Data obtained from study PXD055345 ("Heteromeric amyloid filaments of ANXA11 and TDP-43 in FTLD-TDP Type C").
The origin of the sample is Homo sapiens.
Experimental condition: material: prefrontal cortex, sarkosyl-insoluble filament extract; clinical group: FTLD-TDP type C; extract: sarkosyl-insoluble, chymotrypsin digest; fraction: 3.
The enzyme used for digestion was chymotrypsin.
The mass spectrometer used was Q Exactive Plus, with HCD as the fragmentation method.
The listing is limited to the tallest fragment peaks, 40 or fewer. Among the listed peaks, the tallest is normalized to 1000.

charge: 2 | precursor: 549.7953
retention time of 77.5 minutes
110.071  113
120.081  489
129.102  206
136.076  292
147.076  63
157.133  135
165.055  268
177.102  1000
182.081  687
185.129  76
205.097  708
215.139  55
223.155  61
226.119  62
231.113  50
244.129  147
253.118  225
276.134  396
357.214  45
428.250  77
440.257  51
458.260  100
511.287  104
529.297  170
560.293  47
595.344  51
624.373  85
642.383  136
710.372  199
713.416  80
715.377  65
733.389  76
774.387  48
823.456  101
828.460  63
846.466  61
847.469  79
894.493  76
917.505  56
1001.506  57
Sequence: GFAIDKTIAY
Confidence: firm
PTMs: none | Chemical formula: C52H79N11O15 | Monoisotopic mass: 1097.5757 Da | Precursor error: +0.3 ppm | Bond coverage: 7 of 9 | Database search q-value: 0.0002 | Protein match: Sarcosine dehydrogenase, mitochondrial (SARDH, Q9UL12) | Observed mass: 1097.576 Da | Residues the ladder does not order: G1-F2, K6-T7
Matched peaks: [(120.08, "imm F"), (136.08, "imm Y"), (157.13, "internal AI-CO"), (177.10, "a2+"), (182.08, "y1+"), (185.13, "internal AI"), (205.10, "b2+"), (215.14, "internal TI"), (244.13, "internal DK"), (253.12, "y2+"), (276.13, "b3+"), (357.21, "internal IDK"), (428.25, "internal AIDK"), (458.26, "internal IDKT"), (595.34, "y5+"), (710.37, "y6+"), (715.38, "b7-H2O+"), (733.39, "b7+"), (823.46, "y7+"), (828.46, "b8-H2O+"), (846.47, "b8+"), (894.49, "y8+"), (917.51, "b9+")]